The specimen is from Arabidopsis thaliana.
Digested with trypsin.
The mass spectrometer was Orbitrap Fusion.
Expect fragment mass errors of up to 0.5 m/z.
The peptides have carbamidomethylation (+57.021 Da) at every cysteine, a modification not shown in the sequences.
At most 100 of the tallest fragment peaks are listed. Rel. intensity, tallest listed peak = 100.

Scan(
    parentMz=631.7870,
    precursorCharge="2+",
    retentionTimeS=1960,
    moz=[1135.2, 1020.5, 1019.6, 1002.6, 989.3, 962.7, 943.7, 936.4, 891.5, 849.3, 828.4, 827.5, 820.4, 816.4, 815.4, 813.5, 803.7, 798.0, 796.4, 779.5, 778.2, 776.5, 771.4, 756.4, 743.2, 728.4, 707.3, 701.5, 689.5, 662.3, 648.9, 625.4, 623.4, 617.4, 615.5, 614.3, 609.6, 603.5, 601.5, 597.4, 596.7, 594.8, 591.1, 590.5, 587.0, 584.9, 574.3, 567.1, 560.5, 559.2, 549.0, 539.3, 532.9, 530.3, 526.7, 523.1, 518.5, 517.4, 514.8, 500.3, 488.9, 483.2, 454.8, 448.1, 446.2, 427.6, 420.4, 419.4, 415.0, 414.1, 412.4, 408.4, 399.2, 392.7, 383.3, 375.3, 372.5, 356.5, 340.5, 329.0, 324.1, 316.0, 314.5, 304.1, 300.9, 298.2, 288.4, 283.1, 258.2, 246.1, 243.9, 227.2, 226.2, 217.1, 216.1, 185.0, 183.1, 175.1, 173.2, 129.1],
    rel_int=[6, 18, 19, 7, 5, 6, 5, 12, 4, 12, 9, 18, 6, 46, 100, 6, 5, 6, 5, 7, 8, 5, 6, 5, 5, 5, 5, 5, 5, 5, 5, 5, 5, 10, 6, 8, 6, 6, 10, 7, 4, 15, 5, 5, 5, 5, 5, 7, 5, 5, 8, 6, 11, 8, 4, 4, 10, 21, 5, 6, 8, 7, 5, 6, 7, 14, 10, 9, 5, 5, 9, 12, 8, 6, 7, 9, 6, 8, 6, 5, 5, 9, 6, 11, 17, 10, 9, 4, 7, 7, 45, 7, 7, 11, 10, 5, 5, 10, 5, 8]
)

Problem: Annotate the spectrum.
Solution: 175.1 is y1; 216.1 is a2; 226.2 is b2-H2O; 243.9 is b2; 283.1 is b3-H2O; 300.9 is b3; 304.1 is y2; 408.4 is y7^2; 448.1 is b4; 617.4 is y5; 743.2 is b7; 815.4 is y7; 816.4 is y7 13C; 827.5 is b8-NH3; 828.4 is b8-NH3 13C; 1019.6 is y9

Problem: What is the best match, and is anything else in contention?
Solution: NEGFPTPTDER [confident]

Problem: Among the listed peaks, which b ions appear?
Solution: b2, b3, b4 and b7.